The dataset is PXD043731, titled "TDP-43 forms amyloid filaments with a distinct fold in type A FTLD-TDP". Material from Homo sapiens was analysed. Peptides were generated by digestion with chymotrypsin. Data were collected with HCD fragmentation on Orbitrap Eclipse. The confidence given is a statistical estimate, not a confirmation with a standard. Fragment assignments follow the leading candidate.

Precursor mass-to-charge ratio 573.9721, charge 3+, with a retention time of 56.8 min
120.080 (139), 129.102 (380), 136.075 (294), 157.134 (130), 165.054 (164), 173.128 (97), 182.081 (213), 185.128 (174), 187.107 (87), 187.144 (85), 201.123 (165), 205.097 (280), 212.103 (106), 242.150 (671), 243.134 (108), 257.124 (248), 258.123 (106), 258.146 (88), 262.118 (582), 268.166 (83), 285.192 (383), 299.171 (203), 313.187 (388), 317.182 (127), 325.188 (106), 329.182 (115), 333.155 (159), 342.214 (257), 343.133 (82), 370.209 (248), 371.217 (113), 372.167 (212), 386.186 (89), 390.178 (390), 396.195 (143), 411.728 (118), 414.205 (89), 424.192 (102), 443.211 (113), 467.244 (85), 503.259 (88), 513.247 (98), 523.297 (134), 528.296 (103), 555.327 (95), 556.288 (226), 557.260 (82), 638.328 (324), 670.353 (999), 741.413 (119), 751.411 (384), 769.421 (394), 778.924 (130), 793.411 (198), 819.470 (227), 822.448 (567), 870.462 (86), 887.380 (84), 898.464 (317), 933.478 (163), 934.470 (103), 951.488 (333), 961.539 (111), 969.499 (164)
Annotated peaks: y1 +Y = 182.081, y4 +RKG = 523.297, y5 +D = 638.328, y6 +L = 751.411, y7 +A = 822.448, y7++ = 411.728, y8 +E = 951.488, b5 = 555.327, b6 +D = 670.353, b7 +V = 769.421, b8 +E = 898.464, b9 +A = 969.499, b13++ = 741.413, y8-H2O = 933.478, y8-NH3 = 934.470, y8-H2O++ = 467.244, VEDV internal = 443.211, imm Y = 136.075
Possible identities:
1. GLRVEDVEALDRKGY: 99%
PTMs: none; Calculated monoisotopic mass: 1718.8951 Da; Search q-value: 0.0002; Source protein: Glycogen phosphorylase, brain form (PYGB, P11216); Organism: Homo sapiens; Order not fixed by the main ion series: G1-E5, R12-K13